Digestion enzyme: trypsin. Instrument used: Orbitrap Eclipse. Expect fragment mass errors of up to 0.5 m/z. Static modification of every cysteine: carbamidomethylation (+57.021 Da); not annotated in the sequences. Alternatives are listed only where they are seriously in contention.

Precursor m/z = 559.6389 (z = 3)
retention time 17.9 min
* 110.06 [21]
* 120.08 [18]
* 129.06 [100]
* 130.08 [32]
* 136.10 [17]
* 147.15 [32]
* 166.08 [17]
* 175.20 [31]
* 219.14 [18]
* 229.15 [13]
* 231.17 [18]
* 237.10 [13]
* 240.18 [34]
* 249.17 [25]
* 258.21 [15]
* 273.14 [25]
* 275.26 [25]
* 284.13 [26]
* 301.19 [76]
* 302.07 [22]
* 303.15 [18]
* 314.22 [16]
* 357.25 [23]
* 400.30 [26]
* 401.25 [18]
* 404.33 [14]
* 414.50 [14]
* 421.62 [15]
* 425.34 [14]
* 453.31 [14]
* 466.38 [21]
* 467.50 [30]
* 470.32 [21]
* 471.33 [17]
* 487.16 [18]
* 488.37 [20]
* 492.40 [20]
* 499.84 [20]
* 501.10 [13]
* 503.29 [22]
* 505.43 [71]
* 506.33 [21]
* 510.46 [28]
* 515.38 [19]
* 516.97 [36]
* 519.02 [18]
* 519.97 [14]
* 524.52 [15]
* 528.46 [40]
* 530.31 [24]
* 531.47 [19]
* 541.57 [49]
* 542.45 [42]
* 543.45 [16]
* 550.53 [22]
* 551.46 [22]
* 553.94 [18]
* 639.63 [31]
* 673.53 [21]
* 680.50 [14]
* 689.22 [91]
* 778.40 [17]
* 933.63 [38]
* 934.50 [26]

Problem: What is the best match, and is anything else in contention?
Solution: YHVSEKPYGIVEKK
Probability: 99%
Also possible: none

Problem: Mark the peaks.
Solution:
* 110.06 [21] immonium H
* 120.08 [18] n/a
* 129.06 [100] y1-H2O
* 130.08 [32] n/a
* 136.10 [17] immonium Y
* 147.15 [32] y1
* 166.08 [17] n/a
* 175.20 [31] n/a
* 219.14 [18] n/a
* 229.15 [13] n/a
* 231.17 [18] n/a
* 237.10 [13] n/a
* 240.18 [34] n/a
* 249.17 [25] n/a
* 258.21 [15] y2-NH3
* 273.14 [25] a2
* 275.26 [25] y2
* 284.13 [26] n/a
* 301.19 [76] b2
* 302.07 [22] n/a
* 303.15 [18] n/a
* 314.22 [16] n/a
* 357.25 [23] n/a
* 400.30 [26] b3
* 401.25 [18] n/a
* 404.33 [14] y3
* 414.50 [14] n/a
* 421.62 [15] n/a
* 425.34 [14] n/a
* 453.31 [14] n/a
* 466.38 [21] n/a
* 467.50 [30] y8++
* 470.32 [21] n/a
* 471.33 [17] n/a
* 487.16 [18] n/a
* 488.37 [20] n/a
* 492.40 [20] n/a
* 499.84 [20] n/a
* 501.10 [13] n/a
* 503.29 [22] n/a
* 505.43 [71] y13+++
* 506.33 [21] n/a
* 510.46 [28] n/a
* 515.38 [19] n/a
* 516.97 [36] n/a
* 519.02 [18] n/a
* 519.97 [14] n/a
* 524.52 [15] n/a
* 528.46 [40] n/a
* 530.31 [24] n/a
* 531.47 [19] n/a
* 541.57 [49] n/a
* 542.45 [42] n/a
* 543.45 [16] n/a
* 550.53 [22] n/a
* 551.46 [22] n/a
* 553.94 [18] precursor-H2O+++
* 639.63 [31] y11++
* 673.53 [21] y6
* 680.50 [14] n/a
* 689.22 [91] y12++
* 778.40 [17] n/a
* 933.63 [38] y8
* 934.50 [26] y8 13C

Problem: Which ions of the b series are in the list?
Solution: b2 and b3.

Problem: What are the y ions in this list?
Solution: y1, y2, y3, y6, y8, y11, y12 and y13.